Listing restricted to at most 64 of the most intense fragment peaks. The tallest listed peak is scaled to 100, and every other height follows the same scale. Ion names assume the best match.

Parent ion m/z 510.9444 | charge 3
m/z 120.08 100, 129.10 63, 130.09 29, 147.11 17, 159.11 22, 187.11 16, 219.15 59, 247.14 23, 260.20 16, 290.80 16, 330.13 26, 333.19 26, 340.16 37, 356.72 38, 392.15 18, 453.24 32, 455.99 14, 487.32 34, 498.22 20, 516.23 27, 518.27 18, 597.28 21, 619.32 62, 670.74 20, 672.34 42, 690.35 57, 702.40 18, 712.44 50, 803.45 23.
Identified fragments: 129.10 is y1-H2O | 619.32 is y5 | 690.35 is y6 | 672.34 is y6-H2O | 130.09 is y1-NH3 | 330.13 is internal-EEA | 333.19 is y2 | 803.45 is y7 | 159.11 is a2 | 597.28 is b6-H2O | 518.27 is y4 | 147.11 is y1 | 187.11 is b2
Proposed peptide: VSVEEALLATGQWK (0.99)
Theoretical neutral mass: 1529.8090 Da; Precursor mass error: +1.6 ppm; Explained intensity: 45%; Bond coverage: 7 of 13; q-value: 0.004; Organism: Homo sapiens

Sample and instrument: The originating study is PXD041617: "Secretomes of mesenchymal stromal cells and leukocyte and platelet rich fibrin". Derived from Homo sapiens. Sample details: material: L-PRF conditioned medium; extract: conditioned medium, 3 kDa ultrafiltration. The proteins had been digested by trypsin. Run on LTQ Orbitrap Elite, fragmented with HCD.